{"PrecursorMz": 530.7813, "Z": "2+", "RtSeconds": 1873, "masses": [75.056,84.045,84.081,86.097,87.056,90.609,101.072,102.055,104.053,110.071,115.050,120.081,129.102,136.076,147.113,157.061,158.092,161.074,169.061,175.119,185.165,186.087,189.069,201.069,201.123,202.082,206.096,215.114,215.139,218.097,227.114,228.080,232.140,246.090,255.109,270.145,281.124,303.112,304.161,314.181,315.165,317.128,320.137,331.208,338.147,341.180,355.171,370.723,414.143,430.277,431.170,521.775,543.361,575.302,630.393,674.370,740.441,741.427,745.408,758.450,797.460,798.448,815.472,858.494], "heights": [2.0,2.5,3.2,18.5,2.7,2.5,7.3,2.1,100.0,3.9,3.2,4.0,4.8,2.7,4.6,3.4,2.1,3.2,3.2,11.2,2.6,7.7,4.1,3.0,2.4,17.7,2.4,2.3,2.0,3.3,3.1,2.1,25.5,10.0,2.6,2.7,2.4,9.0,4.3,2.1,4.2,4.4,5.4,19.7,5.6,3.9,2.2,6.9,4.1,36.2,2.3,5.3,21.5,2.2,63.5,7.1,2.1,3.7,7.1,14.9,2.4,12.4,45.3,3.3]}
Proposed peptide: GGMGQSIVVGR 99%
Molecular formula: C43H77N15O14S
Monoisotopic mass: 1059.5495 Da
Share of listed intensity explained: 79%
Source protein: Malate dehydrogenase (Oxaloacetate-decarboxylating) (NADP(+)), Phosphate acetyltransferase (Pden_0848, A1B0B6)
Residues: 471-481
Taxon: Paracoccus denitrificans
Observed mass: 1059.548 Da
Order not fixed by the main ion series: none
Fragment annotation:
- 84.045: immonium Q-NH3
- 86.097: immonium L/I
- 87.056: a2
- 101.072: immonium Q
- 104.053: immonium M
- 115.050: b2
- 158.092: y1-NH3
- 161.074: internal GM-CO
- 175.119: y1
- 186.087: internal GQ
- 189.069: internal GM
- 201.123: internal SI
- 215.114: y2-NH3
- 218.097: a3
- 228.080: b3-H2O
- 232.140: y2
- 246.090: b3
- 303.112: b4
- 314.181: y3-NH3
- 317.128: internal MGQ
- 331.208: y3
- 370.723: y7-H2O^2+
- 414.143: b5-NH3
- 430.277: y4
- 431.170: b5
- 521.775: precursor-H2O^2+
- 543.361: y5
- 630.393: y6
- 740.441: y7-H2O
- 741.427: y7-NH3
- 758.450: y7
- 797.460: y8-H2O
- 798.448: y8-NH3
- 815.472: y8
Likely also present: SNLAVEEAVK (2+, m/z 530.29): y1 147.113, b2 202.082, b3 315.165, y5 575.302, y6 674.370, y7 745.408, y8 858.494

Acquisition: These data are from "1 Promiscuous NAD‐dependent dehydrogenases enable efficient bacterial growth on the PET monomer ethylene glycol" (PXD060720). Sample from Paracoccus denitrificans SD1. Cleaved with trypsin. Fragment spectra were generated by HCD and measured on Orbitrap Exploris 480.